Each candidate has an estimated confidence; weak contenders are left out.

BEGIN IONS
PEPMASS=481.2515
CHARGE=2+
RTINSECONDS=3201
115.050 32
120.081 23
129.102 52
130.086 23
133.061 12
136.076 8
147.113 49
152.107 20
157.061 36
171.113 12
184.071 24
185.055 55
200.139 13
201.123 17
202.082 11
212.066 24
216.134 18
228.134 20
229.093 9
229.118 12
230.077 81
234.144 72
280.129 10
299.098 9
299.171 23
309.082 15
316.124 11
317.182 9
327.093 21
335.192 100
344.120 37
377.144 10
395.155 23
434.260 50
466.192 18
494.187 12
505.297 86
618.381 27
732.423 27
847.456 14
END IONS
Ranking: {"NN[+0.9840]NLAVTSK": "70%", "N[+0.9840]NNLAVTSK": "25%"}
Observed mass: 960.488 Da
Marked peaks (best match): 335.192 (y3), 505.297 (y5), 230.077 (b2), 234.144 (y2), 129.102 (y1-H2O), 434.260 (y4), 147.113 (y1), 344.120 (b3), 618.381 (y6), 732.423 (y7), 212.066 (b2-H2O), 130.086 (y1-NH3), 299.171 (NLA internal), 327.093 (b3-NH3), 228.134 (NL internal), 216.134 (y2-H2O), 201.123 (VT internal), 847.456 (y8), 200.139 (NL-CO internal), 171.113 (AV internal), 316.124 (a3), 202.082 (a2), 317.182 (y3-H2O)

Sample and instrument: The sample originates from Homo sapiens. Digestion enzyme: trypsin. Precursors were fragmented using HCD.